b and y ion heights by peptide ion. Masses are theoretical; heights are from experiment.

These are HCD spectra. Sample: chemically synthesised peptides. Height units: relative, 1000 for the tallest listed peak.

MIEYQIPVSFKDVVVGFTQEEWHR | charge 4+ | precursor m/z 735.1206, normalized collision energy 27
mz:175.119 int:80 = y1
mz:245.132 int:430 = b2
mz:312.178 int:50 = y2
mz:374.174 int:200 = b3
mz:493.228 int:60 = y7++
mz:498.257 int:40 = y3
mz:537.238 int:30 = b4
mz:566.762 int:30 = y8++
mz:577.293 int:20 = y14+++
mz:595.273 int:60 = y9++
mz:627.300 int:60 = y4
mz:644.807 int:50 = y10++
mz:655.327 int:40 = y16+++
mz:665.296 int:70 = b5
mz:694.341 int:30 = y11++
mz:720.701 int:400 = y18+++
mz:756.342 int:70 = y5
mz:758.395 int:180 = y19+++
mz:778.380 int:40 = b6
mz:801.081 int:90 = y20+++
mz:855.436 int:230 = y21+++
mz:865.436 int:40 = y14++
mz:884.401 int:80 = y6
mz:898.450 int:410 = y22+++
mz:936.145 int:40 = y23+++
mz:982.487 int:80 = y16++
mz:985.449 int:60 = y7
mz:1032.021 int:50 = y17++
mz:1080.547 int:1000 = y18++
mz:1132.517 int:30 = y8
mz:1137.089 int:110 = y19++
mz:1189.538 int:130 = y9
mz:1201.119 int:20 = y20++
mz:1288.607 int:80 = y10
mz:1387.675 int:20 = y11
mz:1486.744 int:20 = y12

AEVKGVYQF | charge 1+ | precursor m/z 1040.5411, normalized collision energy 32
mz:201.087 int:550 = b2
mz:294.145 int:80 = y2
mz:300.155 int:290 = b3
mz:428.250 int:190 = b4
mz:457.208 int:100 = y3
mz:485.272 int:870 = b5
mz:584.340 int:1000 = b6
mz:741.393 int:530 = y6
mz:747.404 int:370 = b7
mz:840.461 int:180 = y7
mz:875.462 int:210 = b8

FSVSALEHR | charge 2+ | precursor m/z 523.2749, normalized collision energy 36
mz:175.119 int:220 = y1
mz:235.108 int:250 = b2
mz:277.656 int:30 = y4++
mz:312.178 int:340 = y2
mz:313.174 int:60 = y5++
mz:356.690 int:80 = y6++
mz:421.208 int:10 = b4
mz:441.220 int:140 = y3
mz:449.741 int:20 = y8++
mz:554.305 int:240 = y4
mz:625.342 int:290 = y5
mz:712.374 int:1000 = y6
mz:811.442 int:320 = y7
mz:898.474 int:260 = y8

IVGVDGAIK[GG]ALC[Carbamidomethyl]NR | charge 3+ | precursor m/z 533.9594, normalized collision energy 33
mz:175.119 int:230 = y1
mz:213.160 int:350 = b2
mz:270.181 int:320 = b3
mz:289.162 int:90 = y2
mz:369.250 int:50 = b4
mz:438.229 int:150 = y6++
mz:449.193 int:380 = y3
mz:484.277 int:50 = b5
mz:494.771 int:150 = y7++
mz:541.298 int:30 = b6
mz:558.801 int:180 = y9++
mz:562.277 int:390 = y4
mz:612.335 int:30 = b7
mz:616.314 int:180 = y10++
mz:633.314 int:1000 = y5
mz:665.848 int:30 = y11++
mz:694.359 int:250 = y12++
mz:743.893 int:80 = y13++
mz:875.452 int:850 = y6
mz:988.536 int:340 = y7
mz:1059.573 int:80 = y8
mz:1116.594 int:510 = y9
mz:1231.621 int:140 = y10

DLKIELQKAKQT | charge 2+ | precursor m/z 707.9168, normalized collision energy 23
mz:229.118 int:20 = b2
mz:248.124 int:220 = y2
mz:357.213 int:90 = b3
mz:376.219 int:100 = y3
mz:447.256 int:80 = y4
mz:470.297 int:170 = b4
mz:529.814 int:10 = y9++
mz:575.351 int:70 = y5
mz:584.358 int:200 = b10++
mz:593.861 int:280 = y10++
mz:599.340 int:90 = b5
mz:648.388 int:1000 = b11++
mz:650.403 int:390 = y11++
mz:703.410 int:70 = y6
mz:712.424 int:60 = b6
mz:816.494 int:80 = y7
mz:840.483 int:40 = b7
mz:945.536 int:140 = y8
mz:968.578 int:40 = b8
mz:1039.615 int:50 = b9
mz:1058.620 int:120 = y9
mz:1167.710 int:130 = b10

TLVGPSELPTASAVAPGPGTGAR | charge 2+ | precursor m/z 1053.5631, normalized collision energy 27
mz:175.119 int:10 = y1
mz:215.139 int:80 = b2
mz:303.178 int:20 = y3
mz:314.207 int:20 = b3
mz:371.229 int:20 = b4
mz:555.314 int:30 = b6
mz:558.299 int:30 = y6
mz:615.321 int:30 = y7
mz:655.347 int:40 = y15++
mz:684.356 int:60 = b7
mz:711.889 int:20 = y16++
mz:712.374 int:540 = y8
mz:783.411 int:270 = y9
mz:797.440 int:120 = b8
mz:868.452 int:90 = y19++
mz:882.479 int:80 = y10
mz:896.963 int:110 = y20++
mz:946.497 int:60 = y21++
mz:953.516 int:70 = y11
mz:1040.548 int:160 = y12
mz:1066.578 int:20 = b11
mz:1111.585 int:50 = y13
mz:1212.633 int:30 = y14
mz:1309.686 int:1000 = y15
mz:1323.715 int:20 = b14
mz:1394.753 int:30 = b15
mz:1422.770 int:140 = y16
mz:1551.812 int:30 = y17
mz:1638.845 int:20 = y18
mz:1735.897 int:30 = y19
mz:1792.919 int:30 = y20

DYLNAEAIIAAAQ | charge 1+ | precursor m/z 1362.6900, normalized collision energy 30
mz:279.098 int:170 = b2
mz:289.151 int:40 = y3
mz:360.188 int:30 = y4
mz:392.182 int:210 = b3
mz:506.225 int:120 = b4
mz:577.262 int:30 = b5
mz:706.304 int:1000 = b6
mz:777.341 int:100 = b7
mz:890.425 int:140 = b8
mz:1003.509 int:150 = b9
mz:1074.547 int:60 = b10

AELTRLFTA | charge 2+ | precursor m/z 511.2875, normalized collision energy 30
mz:191.103 int:470 = y2
mz:201.087 int:750 = b2
mz:286.164 int:20 = b5++
mz:314.171 int:50 = b3
mz:338.171 int:30 = y3
mz:342.706 int:30 = b6++
mz:411.248 int:20 = y7++
mz:415.219 int:10 = b4
mz:466.764 int:50 = b8++
mz:571.320 int:140 = b5
mz:607.356 int:100 = y5
mz:684.404 int:170 = b6
mz:708.404 int:480 = y6
mz:821.488 int:1000 = y7
mz:831.472 int:370 = b7
mz:932.520 int:80 = b8
mz:950.531 int:60 = y8

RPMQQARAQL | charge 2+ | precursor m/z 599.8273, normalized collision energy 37
mz:132.102 int:170 = y1
mz:254.161 int:100 = b2
mz:260.160 int:90 = y2
mz:356.682 int:70 = b6++
mz:385.202 int:140 = b3
mz:434.732 int:330 = b7++
mz:470.251 int:170 = b8++
mz:487.299 int:60 = y4
mz:513.260 int:250 = b4
mz:521.777 int:140 = y9++
mz:534.280 int:270 = b9++
mz:558.336 int:110 = y5
mz:641.319 int:250 = b5
mz:686.394 int:110 = y6
mz:712.356 int:340 = b6
mz:814.453 int:320 = y7
mz:945.493 int:270 = y8
mz:1042.546 int:1000 = y9

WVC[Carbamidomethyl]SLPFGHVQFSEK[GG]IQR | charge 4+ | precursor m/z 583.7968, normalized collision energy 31
mz:175.119 int:150 = y1
mz:208.634 int:10 = y3++
mz:286.155 int:260 = b2
mz:303.178 int:270 = y2
mz:329.703 int:90 = y4++
mz:394.225 int:20 = y5++
mz:416.262 int:320 = y3
mz:437.741 int:30 = y6++
mz:446.186 int:70 = b3
mz:462.581 int:10 = y10+++
mz:511.275 int:30 = y7++
mz:533.218 int:40 = b4
mz:562.962 int:310 = y13+++
mz:600.657 int:20 = y14+++
mz:624.838 int:20 = y9++
mz:646.302 int:30 = b5
mz:656.319 int:30 = b11++
mz:658.399 int:140 = y4
mz:677.337 int:80 = b16+++
mz:683.011 int:100 = y16+++
mz:693.368 int:80 = y10++
mz:721.879 int:150 = y11++
mz:787.442 int:150 = y5
mz:795.413 int:100 = y12++
mz:837.890 int:20 = b14++
mz:843.939 int:1000 = y13++
mz:874.474 int:90 = y6
mz:900.481 int:140 = y14++
mz:943.997 int:120 = y15++
mz:1021.543 int:80 = y7
mz:1024.013 int:20 = y16++
mz:1149.601 int:70 = y8
mz:1248.670 int:40 = y9

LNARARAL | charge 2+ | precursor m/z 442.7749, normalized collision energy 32
mz:132.102 int:60 = y1
mz:203.139 int:30 = y2
mz:228.134 int:50 = b2
mz:329.211 int:30 = y6++
mz:341.709 int:80 = b6++
mz:359.240 int:10 = y3
mz:386.233 int:1000 = y7++
mz:430.277 int:70 = y4
mz:455.272 int:30 = b4
mz:526.310 int:40 = b5

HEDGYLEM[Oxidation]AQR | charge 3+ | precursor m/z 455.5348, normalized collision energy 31
mz:175.119 int:240 = y1
mz:261.129 int:10 = y4++
mz:267.109 int:220 = b2
mz:303.178 int:120 = y2
mz:358.156 int:10 = b6++
mz:374.215 int:440 = y3
mz:382.136 int:60 = b3
mz:382.192 int:20 = y6++
mz:439.157 int:300 = b4
mz:521.250 int:390 = y4
mz:602.221 int:1000 = b5
mz:650.293 int:370 = y5
mz:715.305 int:290 = b6
mz:763.377 int:50 = y6
mz:844.347 int:90 = b7

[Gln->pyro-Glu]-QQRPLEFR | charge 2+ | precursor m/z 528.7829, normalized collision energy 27
mz:175.119 int:140 = y1
mz:240.098 int:60 = b2
mz:322.187 int:1000 = y2
mz:331.187 int:50 = y5++
mz:396.199 int:100 = b3
mz:409.238 int:20 = y6++
mz:451.230 int:40 = y3
mz:606.336 int:20 = b5
mz:661.367 int:100 = y5
mz:735.378 int:300 = b6
mz:882.447 int:40 = b7

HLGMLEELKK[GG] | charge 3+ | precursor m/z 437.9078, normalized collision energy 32
mz:251.150 int:500 = b2
mz:261.156 int:150 = y1
mz:308.172 int:330 = b3
mz:389.251 int:220 = y2
mz:437.256 int:20 = y6++
mz:439.212 int:1000 = b4
mz:502.335 int:110 = y3
mz:552.296 int:560 = b5
mz:631.377 int:100 = y4
mz:681.339 int:230 = b6
mz:760.420 int:80 = y5
mz:810.381 int:170 = b7
mz:923.466 int:70 = b8
mz:1004.544 int:50 = y7